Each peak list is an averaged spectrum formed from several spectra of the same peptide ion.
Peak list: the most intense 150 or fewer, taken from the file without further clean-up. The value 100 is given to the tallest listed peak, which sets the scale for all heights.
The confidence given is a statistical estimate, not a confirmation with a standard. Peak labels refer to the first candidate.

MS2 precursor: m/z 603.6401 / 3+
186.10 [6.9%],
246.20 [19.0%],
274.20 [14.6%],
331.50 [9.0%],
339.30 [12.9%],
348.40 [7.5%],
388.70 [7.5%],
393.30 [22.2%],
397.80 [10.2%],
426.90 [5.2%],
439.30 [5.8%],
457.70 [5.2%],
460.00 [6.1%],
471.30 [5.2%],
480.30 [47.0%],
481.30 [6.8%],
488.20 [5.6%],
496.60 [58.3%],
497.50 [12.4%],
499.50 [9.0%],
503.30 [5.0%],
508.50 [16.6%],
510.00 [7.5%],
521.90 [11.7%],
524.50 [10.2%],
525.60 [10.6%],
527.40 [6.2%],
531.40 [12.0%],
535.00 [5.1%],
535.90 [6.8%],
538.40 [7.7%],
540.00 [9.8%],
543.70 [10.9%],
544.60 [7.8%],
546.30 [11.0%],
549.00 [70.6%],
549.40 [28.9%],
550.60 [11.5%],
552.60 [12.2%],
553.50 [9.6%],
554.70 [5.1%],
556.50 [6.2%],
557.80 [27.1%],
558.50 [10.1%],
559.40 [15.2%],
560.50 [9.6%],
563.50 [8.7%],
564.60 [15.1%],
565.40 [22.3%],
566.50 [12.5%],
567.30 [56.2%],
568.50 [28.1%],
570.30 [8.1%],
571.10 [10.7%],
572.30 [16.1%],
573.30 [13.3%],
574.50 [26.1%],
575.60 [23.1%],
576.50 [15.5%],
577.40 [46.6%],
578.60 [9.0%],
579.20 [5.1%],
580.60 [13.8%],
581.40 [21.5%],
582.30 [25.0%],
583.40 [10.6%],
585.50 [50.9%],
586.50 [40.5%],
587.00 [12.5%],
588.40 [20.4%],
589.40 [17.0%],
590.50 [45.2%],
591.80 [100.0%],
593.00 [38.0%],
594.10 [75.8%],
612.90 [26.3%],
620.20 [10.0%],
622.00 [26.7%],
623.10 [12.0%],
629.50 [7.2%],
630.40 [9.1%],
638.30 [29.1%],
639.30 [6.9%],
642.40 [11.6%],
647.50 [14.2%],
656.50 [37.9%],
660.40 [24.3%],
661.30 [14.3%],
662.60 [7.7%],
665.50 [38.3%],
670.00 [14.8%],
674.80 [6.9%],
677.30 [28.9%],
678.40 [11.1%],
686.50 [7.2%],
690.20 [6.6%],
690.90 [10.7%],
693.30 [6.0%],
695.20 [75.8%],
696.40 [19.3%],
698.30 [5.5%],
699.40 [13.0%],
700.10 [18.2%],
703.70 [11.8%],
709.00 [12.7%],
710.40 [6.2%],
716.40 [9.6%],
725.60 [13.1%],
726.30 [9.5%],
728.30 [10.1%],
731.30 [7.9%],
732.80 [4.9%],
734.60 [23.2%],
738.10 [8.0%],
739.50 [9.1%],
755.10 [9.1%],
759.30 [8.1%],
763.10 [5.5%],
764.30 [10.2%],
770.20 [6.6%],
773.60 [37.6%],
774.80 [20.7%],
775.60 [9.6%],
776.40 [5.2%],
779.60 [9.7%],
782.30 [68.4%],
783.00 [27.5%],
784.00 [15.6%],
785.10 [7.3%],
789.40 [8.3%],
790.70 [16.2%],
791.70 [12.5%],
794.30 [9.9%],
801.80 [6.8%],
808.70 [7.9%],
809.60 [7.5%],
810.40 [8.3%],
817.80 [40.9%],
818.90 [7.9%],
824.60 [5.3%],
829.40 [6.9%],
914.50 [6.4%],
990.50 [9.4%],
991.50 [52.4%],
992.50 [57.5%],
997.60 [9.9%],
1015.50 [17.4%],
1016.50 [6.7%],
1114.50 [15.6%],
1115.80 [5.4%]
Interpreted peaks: 246.20 = y2 +AR; 393.30 = y3 +M(+15.99); 480.30 = y4 +S; 567.30 = y5 +S; 638.30 = y6 +A; 695.20 = y7 +G; 794.30 = y8 +V; 397.80 = y8^2+; 670.00 = y13^2+; 734.60 = y14^2+ +E; 471.30 = b4; 914.50 = b8; 1015.50 = b9 +T; 508.50 = b9^2+; 1114.50 = b10 +V; 557.80 = b10^2+; 622.00 = b12^2+ +GA; 665.50 = b13^2+ +S; 709.00 = b14^2+ +S; 782.30 = b15^2+ +M(+15.99); 817.80 = b16^2+ +A; 549.00 = b10-H2O^2+; 577.40 = b11-H2O^2+; 656.50 = b13-H2O^2+; 481.30 = y4 isotope; 639.30 = y6 isotope; 1016.50 = b9 isotope
Best match: DLLESDKLTVGASSM(+15.99)AR 99%
PTMs: oxidation on M15; Organism: Schizosaccharomyces pombe; Order not fixed by the main ion series: D1-L3, S5-L8

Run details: The sample material stems from Schizosaccharomyces pombe. Which fragmentation method? CID. Low-resolution MS/MS; allow 0.5 m/z on fragment masses.